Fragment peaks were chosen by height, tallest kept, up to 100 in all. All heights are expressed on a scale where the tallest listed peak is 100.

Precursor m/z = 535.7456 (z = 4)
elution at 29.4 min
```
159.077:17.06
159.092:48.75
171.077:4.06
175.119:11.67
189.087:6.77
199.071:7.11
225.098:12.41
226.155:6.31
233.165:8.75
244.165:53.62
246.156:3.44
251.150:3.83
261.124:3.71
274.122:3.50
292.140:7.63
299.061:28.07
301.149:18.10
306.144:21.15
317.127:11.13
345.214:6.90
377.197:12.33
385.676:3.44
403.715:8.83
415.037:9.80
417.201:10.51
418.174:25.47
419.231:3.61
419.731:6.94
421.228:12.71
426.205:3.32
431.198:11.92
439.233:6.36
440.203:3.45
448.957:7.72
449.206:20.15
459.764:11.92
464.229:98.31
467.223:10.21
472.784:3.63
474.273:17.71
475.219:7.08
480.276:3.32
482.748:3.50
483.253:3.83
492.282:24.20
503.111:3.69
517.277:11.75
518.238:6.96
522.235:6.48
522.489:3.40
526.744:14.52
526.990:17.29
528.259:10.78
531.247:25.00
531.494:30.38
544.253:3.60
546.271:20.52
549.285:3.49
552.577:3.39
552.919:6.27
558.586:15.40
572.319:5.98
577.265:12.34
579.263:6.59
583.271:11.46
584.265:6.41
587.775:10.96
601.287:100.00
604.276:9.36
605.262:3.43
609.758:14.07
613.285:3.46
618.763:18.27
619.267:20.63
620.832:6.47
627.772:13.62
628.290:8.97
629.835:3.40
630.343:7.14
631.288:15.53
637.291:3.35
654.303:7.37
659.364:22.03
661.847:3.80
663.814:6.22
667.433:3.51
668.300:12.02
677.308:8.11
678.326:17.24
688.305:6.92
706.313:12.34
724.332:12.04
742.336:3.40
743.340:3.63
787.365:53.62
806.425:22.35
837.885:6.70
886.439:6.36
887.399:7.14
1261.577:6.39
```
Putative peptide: ESLHSTSHSSSNVWHSMAR
Chance of being right: 0.99
Modified residues: none; Explained intensity: 51%; Protein match: Histone-lysine N-methyltransferase MECOM (MECOM, Q03112); Location: 1198-1216; Protein's organism: Homo sapiens; Neutral mass: 2138.953 Da; Stretches of unproven order: E1-L3, S5-T6, S11-N12
Peak labels: 601.287 -> y5; 464.229 -> y4; 787.365 -> y6; 159.092 -> immonium W; 531.494 -> precursor-NH3 4+; 531.247 -> precursor-H2O 4+; 619.267 -> b12-NH3 2+; 618.763 -> b12-H2O 2+; 301.149 -> y5 2+; 631.288 -> y11 2+; 558.586 -> y15 3+; 627.772 -> b12 2+; 225.098 -> internal HS; 377.197 -> y3; 724.332 -> b7-H2O; 668.300 -> b13-H2O 2+; 431.198 -> b8-H2O 2+; 175.119 -> y1; 583.271 -> y5-H2O; 587.775 -> y10 2+; 467.223 -> b4; 604.276 -> y16 3+; 677.308 -> b13 2+; 292.140 -> y5-H2O 2+; 199.071 -> b2-H2O; 189.087 -> a2; 579.263 -> y10-NH3 2+; 584.265 -> y5-NH3; 1261.577 -> y11; 439.233 -> a4; 886.439 -> y7; 251.150 -> internal LH; 743.340 -> y13 2+; 544.253 -> y9 2+; 440.203 -> b8 2+; 246.156 -> y2; 385.676 -> y6-NH3 2+; 742.336 -> b7; 637.291 -> b6-H2O

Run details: Derived from Homo sapiens. Sample conditions: strain: U2OS; treatment: untreated; time: 0 h; extract: His10-SUMO-2 conjugate purification (denaturing). Cleaved with trypsin. Fragmentation technique: HCD.